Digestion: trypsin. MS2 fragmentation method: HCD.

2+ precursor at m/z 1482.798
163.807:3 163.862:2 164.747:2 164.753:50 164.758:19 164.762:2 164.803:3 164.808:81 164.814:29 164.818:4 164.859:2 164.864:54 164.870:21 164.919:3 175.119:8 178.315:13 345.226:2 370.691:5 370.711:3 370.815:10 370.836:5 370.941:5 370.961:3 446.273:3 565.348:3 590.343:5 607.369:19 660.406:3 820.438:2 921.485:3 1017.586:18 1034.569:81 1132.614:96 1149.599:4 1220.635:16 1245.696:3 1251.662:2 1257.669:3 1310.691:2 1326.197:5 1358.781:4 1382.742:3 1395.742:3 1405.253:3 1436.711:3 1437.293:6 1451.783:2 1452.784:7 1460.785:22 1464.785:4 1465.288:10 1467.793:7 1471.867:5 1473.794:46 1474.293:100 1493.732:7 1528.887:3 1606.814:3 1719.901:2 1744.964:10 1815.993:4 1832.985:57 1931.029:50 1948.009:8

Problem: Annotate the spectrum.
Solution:
| m/z | ion |
|---|---|
| 1474.293 | prec-NH3++ |
| 1132.614 | b10 |
| 1034.569 | y9 |
| 1832.985 | y17 |
| 1931.029 | b18 |
| 1473.794 | prec-H2O++ |
| 607.369 | b5 |
| 1017.586 | b9 |
| 1220.635 | y11 |
| 1744.964 | b16 |
| 175.119 | y1 |
| 1948.009 | y18 |
| 1493.732 | y14 |
| 1471.867 | b13 |
| 590.343 | b5-NH3 |
| 1326.197 | y24++ |
| 1358.781 | b12 |
| 1149.599 | y10 |
| 1815.993 | b17 |
| 1382.742 | y25++ |
| 921.485 | y8 |
| 1257.669 | y23++ |
| 1245.696 | b11 |
| 1436.711 | y13 |
| 1606.814 | y15 |
| 660.406 | y6 |
| 1395.742 | b26++ |
| 446.273 | y4 |
| 1528.887 | b14 |
| 1719.901 | y16 |
| 820.438 | y7 |
| 345.226 | y3 |
| 1310.691 | b24++ |
| 1251.662 | b23-NH3++ |

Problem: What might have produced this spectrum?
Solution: {"LSLHRPALEDLLLGSEAN[Deamidated]LTC[Carbamidomethyl]TLTGLR": 0.99}

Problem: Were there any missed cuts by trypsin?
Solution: None.

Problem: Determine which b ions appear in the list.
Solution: b5, b9, b10, b11, b12, b13, b14, b16, b17, b18, b24 and b26.